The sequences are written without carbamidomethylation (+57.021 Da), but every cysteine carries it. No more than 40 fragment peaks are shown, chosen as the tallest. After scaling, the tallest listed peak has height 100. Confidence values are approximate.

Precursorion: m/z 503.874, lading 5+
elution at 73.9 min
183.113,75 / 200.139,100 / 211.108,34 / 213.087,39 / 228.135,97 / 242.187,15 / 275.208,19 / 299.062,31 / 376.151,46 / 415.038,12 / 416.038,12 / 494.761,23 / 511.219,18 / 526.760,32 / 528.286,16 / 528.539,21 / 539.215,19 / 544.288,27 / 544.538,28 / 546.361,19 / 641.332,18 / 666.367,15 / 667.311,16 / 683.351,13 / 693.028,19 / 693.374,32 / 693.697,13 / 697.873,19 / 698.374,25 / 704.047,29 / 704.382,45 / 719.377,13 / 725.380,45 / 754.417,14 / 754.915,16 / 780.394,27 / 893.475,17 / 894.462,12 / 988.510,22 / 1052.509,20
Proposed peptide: LNLPDYHK[Methyl]IIKNPM[Oxidation]DM[Oxidation]GTIKK
Confidence: 55%
Next best: LNLPDYHKIIK[Methyl]NPM[Oxidation]DM[Oxidation]GTIKK (confidence 35%)
Localization is not certain.
From protein: Bromodomain-containing protein 3 (BRD3, Q15059) | Species: Homo sapiens | Observed mass: 2514.334 Da
Peaks accounted for for the leading candidate: 200.139 = a2, 211.108 = b2-NH3, 228.135 = b2, 275.208 = y2, 376.151 = PDY internal, 494.761 = y9-CH4SO^2, 526.760 = y9^2, 546.361 = y5, 988.510 = y9-CH4SO, 1052.509 = y9

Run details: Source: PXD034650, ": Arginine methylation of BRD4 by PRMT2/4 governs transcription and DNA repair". The sample was obtained from Homo sapiens. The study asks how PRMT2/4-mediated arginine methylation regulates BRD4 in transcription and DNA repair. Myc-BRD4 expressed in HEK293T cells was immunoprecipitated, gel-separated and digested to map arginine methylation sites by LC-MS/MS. Proteins were cut into peptides with trypsin. MS2 spectra: HCD, acquired on Orbitrap Fusion Lumos.